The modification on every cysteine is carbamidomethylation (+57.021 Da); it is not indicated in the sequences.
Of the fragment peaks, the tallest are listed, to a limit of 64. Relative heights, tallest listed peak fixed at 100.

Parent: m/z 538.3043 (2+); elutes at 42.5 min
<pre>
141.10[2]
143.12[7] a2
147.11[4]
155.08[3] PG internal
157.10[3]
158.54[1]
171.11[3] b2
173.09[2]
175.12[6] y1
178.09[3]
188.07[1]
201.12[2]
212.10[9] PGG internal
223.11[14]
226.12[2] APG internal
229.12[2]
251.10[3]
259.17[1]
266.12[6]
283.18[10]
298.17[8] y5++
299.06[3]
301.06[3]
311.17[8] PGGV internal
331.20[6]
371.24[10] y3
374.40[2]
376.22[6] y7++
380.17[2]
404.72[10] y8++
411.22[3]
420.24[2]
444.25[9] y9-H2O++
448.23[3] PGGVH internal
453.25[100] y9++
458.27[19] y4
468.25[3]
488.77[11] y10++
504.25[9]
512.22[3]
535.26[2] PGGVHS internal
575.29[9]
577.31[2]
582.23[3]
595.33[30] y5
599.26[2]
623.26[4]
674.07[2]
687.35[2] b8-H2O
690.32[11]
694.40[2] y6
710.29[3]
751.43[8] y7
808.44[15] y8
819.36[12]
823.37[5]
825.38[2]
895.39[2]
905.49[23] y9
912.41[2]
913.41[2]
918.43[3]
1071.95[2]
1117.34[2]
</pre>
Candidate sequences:
#1 VAPGGVHSPVR - 99%
Mods: none; Molecular formula: C47H78N16O13; Calculated mass: 1074.5934 Da; Mass error: +0.6 ppm; Explained intensity: 65%; Cleavages seen: 9 of 10; Protein match: Glutamate-1-semialdehyde 2,1-aminomutase (hemL, Q6MHT9); Position in protein: 16-26; Protein's organism: Bdellovibrio bacteriovorus; Precursor neutral mass: 1074.594 Da
Probably co-isolated: GVVEDAGGTGGR [z=2] - b2 157.10, y6 504.25, y7 575.29, y8 690.32, y9 819.36, y10 918.43

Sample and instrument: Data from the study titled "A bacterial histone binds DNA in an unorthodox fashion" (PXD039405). Experimental condition: organism: Bdellovibrio bacteriovorus; material: cells; extract: whole cell extract; method: Q Exactive, HCD, 120 min gradient. The proteins had been digested by trypsin. Spectra were acquired by HCD fragmentation.